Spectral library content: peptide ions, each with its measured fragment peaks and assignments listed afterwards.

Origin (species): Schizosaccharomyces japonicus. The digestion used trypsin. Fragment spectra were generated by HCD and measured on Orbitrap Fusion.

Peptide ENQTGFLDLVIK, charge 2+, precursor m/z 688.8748
100.611 72
103.278 46
113.081 60
132.428 60
155.537 67
173.465 623
173.484 419
214.827 75
215.139 96
221.086 81
226.083 159 b2-H2O
243.135 76
260.197 173 y2
354.141 176 b3-H2O
359.263 84 y3
372.151 115 b3
455.192 107 b4-H2O
472.352 137 y4
494.198 107
538.304 153
558.331 174 y10-H2O 2+
587.378 260 y5
627.283 135
645.371 115
646.884 126
680.383 94
700.466 457 y6
822.436 218
847.537 365 y7
869.385 98
904.556 999 y8
935.521 170
1005.604 656 y9
1116.625 125 y10-NH3
1133.662 233 y10
1135.622 110
1164.201 108
1363.964 98
Conf.: confident, 99%

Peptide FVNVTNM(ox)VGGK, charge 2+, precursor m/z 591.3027
120.080 251 immonium F
133.076 35
173.477 123
186.123 92 y2-H2O
214.118 65 int VN
219.149 581 a2
247.144 214 b2
261.155 77 y3
360.224 53 y4
361.187 299 b3
432.259 75 a4
460.254 29 b4
468.232 33 y9 2+
507.260 50 y5
522.759 37
557.300 37 y6-CH4SO
561.292 35
576.248 45
580.815 35
582.790 50 parent-NH3 2+
621.302 183 y6
639.325 40
658.351 229 y7-CH4SO
675.315 58
702.650 30
720.867 111
722.351 822 y7
757.420 87 y8-CH4SO
821.419 283 y8
831.405 53
854.438 59
871.463 456 y9-CH4SO
917.457 71 y9-H2O
918.439 148 y9-NH3
935.461 999 y9
1008.532 35
1034.530 45 y10
1035.522 46
1045.496 39
1046.509 50
Conf.: confident, 99%